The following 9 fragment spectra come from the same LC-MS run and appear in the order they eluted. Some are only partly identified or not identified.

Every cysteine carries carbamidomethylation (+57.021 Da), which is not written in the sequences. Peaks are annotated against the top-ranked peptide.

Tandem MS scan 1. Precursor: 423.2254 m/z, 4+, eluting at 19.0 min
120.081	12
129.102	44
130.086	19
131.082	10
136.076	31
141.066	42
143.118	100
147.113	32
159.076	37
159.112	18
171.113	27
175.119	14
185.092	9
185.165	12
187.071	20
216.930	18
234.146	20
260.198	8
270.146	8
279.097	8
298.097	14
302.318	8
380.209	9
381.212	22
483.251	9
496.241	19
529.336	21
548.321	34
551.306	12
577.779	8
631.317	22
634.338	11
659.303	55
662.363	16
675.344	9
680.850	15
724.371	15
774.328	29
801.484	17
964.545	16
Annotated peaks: 147.113 y1, 260.198 y2, 529.336 y5, 801.484 y8, 964.545 y9, 551.306 y10++, 631.317 y11++, 680.850 y12++, 724.371 y13++, 483.251 y13+++, 171.113 b2, 129.102 y1-H2O, 130.086 y1-NH3, 143.118 a2, 131.082 AS-CO internal, 141.066 AS-H2O internal, 159.076 AS internal, 270.146 PAT internal, 298.097 CH internal, 136.076 immonium Y
Call: AVASVCHYGSKPATLK isolated at M+1 (0.99)
PTMs: only the fixed ones

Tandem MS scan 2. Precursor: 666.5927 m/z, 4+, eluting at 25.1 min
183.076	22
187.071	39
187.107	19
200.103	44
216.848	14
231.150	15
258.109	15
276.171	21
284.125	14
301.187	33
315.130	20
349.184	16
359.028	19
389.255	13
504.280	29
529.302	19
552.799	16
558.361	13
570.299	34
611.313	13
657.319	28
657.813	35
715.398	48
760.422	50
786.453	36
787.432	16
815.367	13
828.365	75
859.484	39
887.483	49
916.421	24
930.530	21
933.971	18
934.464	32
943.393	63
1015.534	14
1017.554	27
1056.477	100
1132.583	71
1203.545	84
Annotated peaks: nothing assigned
Call: unidentified

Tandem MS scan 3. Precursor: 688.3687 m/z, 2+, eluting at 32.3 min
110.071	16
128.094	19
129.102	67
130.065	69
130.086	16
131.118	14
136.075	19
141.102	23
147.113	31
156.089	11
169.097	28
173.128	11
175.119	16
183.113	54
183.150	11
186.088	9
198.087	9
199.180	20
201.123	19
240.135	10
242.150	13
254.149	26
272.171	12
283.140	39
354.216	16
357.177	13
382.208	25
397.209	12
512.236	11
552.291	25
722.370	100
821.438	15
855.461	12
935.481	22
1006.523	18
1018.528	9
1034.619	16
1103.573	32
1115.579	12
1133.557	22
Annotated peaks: 147.113 y1, 397.209 y3, 512.236 y4, 722.370 y6, 821.438 y7, 935.481 y8, 1006.523 y9, 1103.573 y10, 552.291 y10++, 201.123 b2, 129.102 y1-H2O, 130.086 y1-NH3, 183.113 b2-H2O, 254.149 b3-H2O, 173.128 a2, 141.102 AP-CO internal, 169.097 AP internal, 186.088 AN internal, 240.135 APA internal, 283.140 PAN internal, 382.208 PANV internal, 136.075 immonium Y
Call: ISAPANVPIDSYK isolated at M+1 (0.90)
PTMs: none

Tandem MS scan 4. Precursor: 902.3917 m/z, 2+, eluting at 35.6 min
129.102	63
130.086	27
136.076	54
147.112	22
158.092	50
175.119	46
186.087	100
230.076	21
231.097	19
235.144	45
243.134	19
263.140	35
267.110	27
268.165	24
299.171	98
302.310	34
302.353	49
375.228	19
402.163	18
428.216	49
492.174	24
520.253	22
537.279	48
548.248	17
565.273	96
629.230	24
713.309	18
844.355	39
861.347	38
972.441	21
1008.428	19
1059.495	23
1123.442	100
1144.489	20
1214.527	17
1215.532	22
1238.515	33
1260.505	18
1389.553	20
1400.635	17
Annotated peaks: 231.097 y2, 1238.515 y10, 186.087 b2, 299.171 b3, 428.216 b4, 565.273 b5, 972.441 b8, 1059.495 b9, 713.309 b12++, 844.355 b14++, 1123.442 y9-H2O, 548.248 b5-NH3, 158.092 a2, 537.279 a5, 230.076 ND internal, 243.134 LE internal, 267.110 EH internal, 492.174 NDFD internal, 136.076 immonium Y
Call: NALEHPYFSHNDFDP isolated at M+1 (0.99)
PTMs: none

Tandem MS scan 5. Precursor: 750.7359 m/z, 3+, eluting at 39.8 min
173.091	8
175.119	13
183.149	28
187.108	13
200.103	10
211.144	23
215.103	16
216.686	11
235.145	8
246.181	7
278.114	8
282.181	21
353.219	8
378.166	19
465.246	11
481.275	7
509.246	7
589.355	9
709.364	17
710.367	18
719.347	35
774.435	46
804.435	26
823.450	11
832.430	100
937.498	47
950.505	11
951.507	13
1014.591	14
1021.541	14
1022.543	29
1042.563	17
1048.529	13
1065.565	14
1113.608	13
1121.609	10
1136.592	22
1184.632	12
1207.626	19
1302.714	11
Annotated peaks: 246.181 y2, 589.355 y5, 774.435 y7, 937.498 y8, 1065.565 y9, 1136.592 y10, 1207.626 y11, 719.347 b7, 832.430 b8, 465.246 b9++, 1042.563 b10, 1113.608 b11, 1184.632 b12, 1048.529 y9-NH3, 1302.714 y12-H2O, 804.435 a8, 173.091 AT internal, 183.149 LP-CO internal, 200.103 AQ internal, 211.144 LP internal, 282.181 ALP internal, 353.219 PIAA internal, 481.275 PIAAQ internal
Call: FRDGATALPIAAQYGQTEIVK isolated at M+1 (0.99)
PTMs: none

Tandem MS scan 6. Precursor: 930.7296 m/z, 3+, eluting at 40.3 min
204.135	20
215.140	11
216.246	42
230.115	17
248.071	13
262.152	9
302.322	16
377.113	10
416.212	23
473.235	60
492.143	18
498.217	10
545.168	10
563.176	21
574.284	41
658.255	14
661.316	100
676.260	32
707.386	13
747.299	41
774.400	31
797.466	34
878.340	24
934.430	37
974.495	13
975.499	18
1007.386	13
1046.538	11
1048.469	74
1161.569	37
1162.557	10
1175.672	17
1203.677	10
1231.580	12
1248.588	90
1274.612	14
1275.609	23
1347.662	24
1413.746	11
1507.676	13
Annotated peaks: 204.135 y2, 416.212 y4, 473.235 y5, 574.284 y6, 661.316 y7, 774.400 y8, 934.430 y9, 1048.469 y10, 1161.569 y11, 1248.588 y12, 1347.662 y13, 1507.676 y14, 248.071 b2, 377.113 b3, 492.143 b4, 563.176 b5, 676.260 b6, 747.299 b7, 545.168 b5-H2O, 658.255 b6-H2O
Call: CSEDALAM[+15.9949]EDGSCVSLNCISTGPDGK isolated at M+1 (0.90)
PTMs: oxidation on M8

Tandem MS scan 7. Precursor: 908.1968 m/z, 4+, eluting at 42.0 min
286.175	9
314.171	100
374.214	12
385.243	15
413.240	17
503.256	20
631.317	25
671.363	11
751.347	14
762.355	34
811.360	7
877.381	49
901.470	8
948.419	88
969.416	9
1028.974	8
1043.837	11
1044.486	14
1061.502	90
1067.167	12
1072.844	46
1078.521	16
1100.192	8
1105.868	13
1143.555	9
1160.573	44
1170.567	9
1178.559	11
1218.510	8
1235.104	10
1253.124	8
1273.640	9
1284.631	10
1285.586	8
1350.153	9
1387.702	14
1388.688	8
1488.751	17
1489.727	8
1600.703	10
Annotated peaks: 374.214 y3, 503.256 y4, 631.317 y5, 762.355 y6, 877.381 y7, 948.419 y8, 1061.502 y9, 1160.573 y10, 1387.702 y12, 1488.751 y13, 1253.124 y22++, 1350.153 y24++, 1043.837 y29+++, 1072.844 y30+++, 1105.868 y31+++, 1143.555 y32+++, 314.171 b3, 413.240 b4, 1178.559 b23++, 1235.104 b24++, 1284.631 b25++, 1044.486 y9-NH3, 286.175 a3, 385.243 a4
Call: AELVSGSASQGHWATQSSIDKTNLVIADMQEQAR isolated at M+1 (0.99)
PTMs: none

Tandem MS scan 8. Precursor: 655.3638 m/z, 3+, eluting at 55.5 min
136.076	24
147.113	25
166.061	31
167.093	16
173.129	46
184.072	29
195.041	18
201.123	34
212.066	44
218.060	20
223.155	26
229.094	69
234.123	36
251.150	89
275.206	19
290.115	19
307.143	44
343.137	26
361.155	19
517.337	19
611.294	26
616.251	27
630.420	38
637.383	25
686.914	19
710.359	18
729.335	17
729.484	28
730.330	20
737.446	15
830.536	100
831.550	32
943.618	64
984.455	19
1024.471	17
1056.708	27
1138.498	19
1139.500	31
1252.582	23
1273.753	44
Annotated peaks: 147.113 y1, 275.206 y2, 517.337 y4, 630.420 y5, 729.484 y6, 830.536 y7, 943.618 y8, 1056.708 y9, 1273.753 y11, 637.383 y11++, 686.914 y12++, 737.446 y13++, 229.094 b2, 343.137 b3, 212.066 b2-NH3, 729.335 b7-H2O, 173.129 TV-CO internal, 201.123 TV internal, 218.060 GC internal
Call: NNNFTVGCIITVLEIKK isolated at M+1 (0.50); or NNNFTVGCIITVLELKK isolated at M+1 (0.50)

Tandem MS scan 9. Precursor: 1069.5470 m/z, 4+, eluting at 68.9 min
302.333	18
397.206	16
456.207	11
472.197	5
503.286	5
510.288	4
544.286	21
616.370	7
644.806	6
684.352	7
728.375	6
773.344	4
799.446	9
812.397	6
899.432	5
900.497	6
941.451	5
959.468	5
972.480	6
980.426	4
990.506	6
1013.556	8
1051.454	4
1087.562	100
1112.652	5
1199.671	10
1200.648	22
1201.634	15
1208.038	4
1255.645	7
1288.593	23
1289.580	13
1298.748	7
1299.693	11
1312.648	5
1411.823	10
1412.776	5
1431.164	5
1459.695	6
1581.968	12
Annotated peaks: 503.286 y4, 616.370 y5, 990.506 y9, 1087.562 y10, 544.286 y10++, 1200.648 y11, 1299.693 y12, 1412.776 y13, 456.207 b4, 773.344 b7, 1288.593 b11, 644.806 b11++, 899.432 b16++, 1208.038 b22++, 1431.164 b26++, 972.480 y9-H2O, 1312.648 b24-NH3++, 397.206 PLAD internal, 510.288 PLADI internal
Call: KDPDPGYELCLPLADISDDTQALLYGLVIPGTTDLVQEK isolated at M+2 (0.90)
PTMs: only the fixed ones

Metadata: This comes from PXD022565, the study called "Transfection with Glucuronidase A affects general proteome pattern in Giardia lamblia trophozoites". The sample was obtained from Giardia duodenalis assemblage B. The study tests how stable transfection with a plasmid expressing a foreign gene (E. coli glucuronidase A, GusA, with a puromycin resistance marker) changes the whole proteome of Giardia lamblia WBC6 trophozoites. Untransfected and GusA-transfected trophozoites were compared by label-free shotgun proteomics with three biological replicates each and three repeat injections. The sample: strain: WBC6; material: trophozoites; genotype: wild type (untransfected); medium: modified TYI-S-33. The digestion used trypsin. The fragmentation method was HCD, and the measurements were made on Q Exactive HF.